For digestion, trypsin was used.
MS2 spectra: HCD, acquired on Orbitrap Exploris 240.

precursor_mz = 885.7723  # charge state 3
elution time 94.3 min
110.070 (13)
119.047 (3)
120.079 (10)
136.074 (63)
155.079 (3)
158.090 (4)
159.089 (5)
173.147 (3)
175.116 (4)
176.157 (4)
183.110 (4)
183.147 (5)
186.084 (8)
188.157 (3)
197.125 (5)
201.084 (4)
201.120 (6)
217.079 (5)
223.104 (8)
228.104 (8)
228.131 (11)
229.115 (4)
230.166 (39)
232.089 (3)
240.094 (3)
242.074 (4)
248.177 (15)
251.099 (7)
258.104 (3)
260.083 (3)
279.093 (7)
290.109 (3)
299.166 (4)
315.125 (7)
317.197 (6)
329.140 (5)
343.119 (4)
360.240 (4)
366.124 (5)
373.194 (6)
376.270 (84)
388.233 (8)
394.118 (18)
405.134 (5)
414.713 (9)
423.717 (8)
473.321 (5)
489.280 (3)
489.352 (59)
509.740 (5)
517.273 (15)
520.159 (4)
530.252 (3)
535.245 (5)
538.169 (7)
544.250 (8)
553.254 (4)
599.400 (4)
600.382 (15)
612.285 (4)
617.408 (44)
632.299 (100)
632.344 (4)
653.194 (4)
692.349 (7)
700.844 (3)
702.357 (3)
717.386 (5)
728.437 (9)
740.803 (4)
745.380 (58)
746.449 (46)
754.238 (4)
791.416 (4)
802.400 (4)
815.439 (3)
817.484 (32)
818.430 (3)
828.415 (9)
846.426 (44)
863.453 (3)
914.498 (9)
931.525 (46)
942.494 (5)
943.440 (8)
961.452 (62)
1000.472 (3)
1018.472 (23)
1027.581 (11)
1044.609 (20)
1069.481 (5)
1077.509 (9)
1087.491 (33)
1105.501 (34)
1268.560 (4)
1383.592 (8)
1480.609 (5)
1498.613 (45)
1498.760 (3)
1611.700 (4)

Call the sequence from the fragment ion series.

The precursor ion (m/z 885.7723, charge 3+) has a neutral mass of 2654.295 Da.

y series, C-terminal residue first, counted from water plus a proton (19.018):
y1 376.270: +357.252 = K(+229.16)
y2 489.352: +113.082 = L/I
y3 617.408: +128.056 = Q
y4 746.449: +129.041 = E
y5 817.484: +71.035 = A
y6 931.525: +114.041 = N
y7 1044.609: +113.084 = L/I
Mass difference, last y ion to MH+: 1610.69 = unidentified residues

b ladder, starting at 1.007 for a proton, read from the N-terminus:
b1 317.197: +316.190 = S with the terminal +229.16
b2 388.233: +71.036 = A
b3 517.273: +129.040 = E
b4 632.299: +115.026 = D
b5 745.380: +113.081 = L/I
b6 846.426: +101.046 = T
b7 961.452: +115.026 = D
b8 1018.472: +57.020 = G
b9 1105.501: +87.029 = S
b10 1268.560: +163.059 = Y
b11 1383.592: +115.032 = D
b12 1498.613: +115.021 = D
b13 1611.700: +113.087 = L/I

Peptide: [TMT6plex]-SAEDLTDGSYDDILNAEQLK[TMT6plex] | calculated mass: 2654.333 Da. The steps do not tell L from I, so the letters chosen there are not shown by the ladders.

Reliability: firm
Fragment matches:
- 376.270: y1
- 489.352: y2
- 617.408: y3
- 746.449: y4
- 817.484: y5
- 931.525: y6
- 1044.609: y7
- 317.197: b1
- 388.233: b2
- 517.273: b3
- 632.299: b4
- 745.380: b5
- 846.426: b6
- 961.452: b7
- 1018.472: b8
- 1105.501: b9
- 1268.560: b10
- 1383.592: b11
- 1498.613: b12
- 1611.700: b13
- 599.400: y3-H2O
- 600.382: y3-NH3
- 728.437: y4-H2O
- 914.498: y6-NH3
- 1027.581: y7-NH3
- 828.415: b6-H2O
- 943.440: b7-H2O
- 1087.491: b9-H2O
- 1480.609: b12-H2O
- 360.240: a2
- 489.280: a3
- 717.386: a5
- 818.430: a6
- 1077.509: a9
- 158.090: internal NA-CO
- 186.084: internal NA
- 201.084: internal AE
- 201.120: internal DL-CO
- 217.079: internal TD
- 223.104: internal SY-CO
- 228.131: internal LN
- 229.115: internal DL
- 240.094: internal EQ-H2O
- 242.074: internal DGS-H2O
- 251.099: internal SY
- 258.104: internal EQ
- 260.083: internal DGS
- 279.093: internal YD
- 299.166: internal LNA
- 315.125: internal NAE
- 329.140: internal AEQ
- 366.124: internal SYD
- 394.118: internal YDD
- 136.074: Y immonium
- 230.166: tag ion